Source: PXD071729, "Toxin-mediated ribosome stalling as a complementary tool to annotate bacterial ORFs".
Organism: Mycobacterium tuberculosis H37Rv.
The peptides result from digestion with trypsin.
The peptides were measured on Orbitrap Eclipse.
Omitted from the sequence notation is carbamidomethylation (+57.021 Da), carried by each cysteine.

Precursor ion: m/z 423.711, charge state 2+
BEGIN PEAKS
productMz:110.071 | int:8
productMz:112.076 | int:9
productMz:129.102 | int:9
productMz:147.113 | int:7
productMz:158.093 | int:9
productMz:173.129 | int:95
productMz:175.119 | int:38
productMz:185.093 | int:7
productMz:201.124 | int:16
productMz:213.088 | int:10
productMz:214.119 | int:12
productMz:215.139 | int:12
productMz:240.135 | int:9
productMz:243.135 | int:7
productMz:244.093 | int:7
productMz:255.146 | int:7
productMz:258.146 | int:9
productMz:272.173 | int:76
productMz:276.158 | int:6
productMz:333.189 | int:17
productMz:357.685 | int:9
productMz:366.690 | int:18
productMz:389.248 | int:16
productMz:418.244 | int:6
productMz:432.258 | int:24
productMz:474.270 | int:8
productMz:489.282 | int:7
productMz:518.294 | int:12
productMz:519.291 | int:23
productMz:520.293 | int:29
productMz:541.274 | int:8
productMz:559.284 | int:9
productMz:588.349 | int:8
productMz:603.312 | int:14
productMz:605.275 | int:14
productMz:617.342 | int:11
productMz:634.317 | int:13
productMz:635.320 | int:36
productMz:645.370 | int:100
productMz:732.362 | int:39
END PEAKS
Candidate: NPDM(ox)VVR
Probability correct: 0.85
PTMs: oxidation on M4
Elemental formula: C34H59N11O12S
Neutral mass: 845.407 Da
Residues whose order the peaks leave open: M4-V6
Identified fragments: 175.119 (y1 +R) | 520.293 (y4 +M(ox)VV) | 635.320 (y5 +D) | 366.690 (y6^2 +P) | 158.093 (y1-17) | 357.685 (y6-18^2)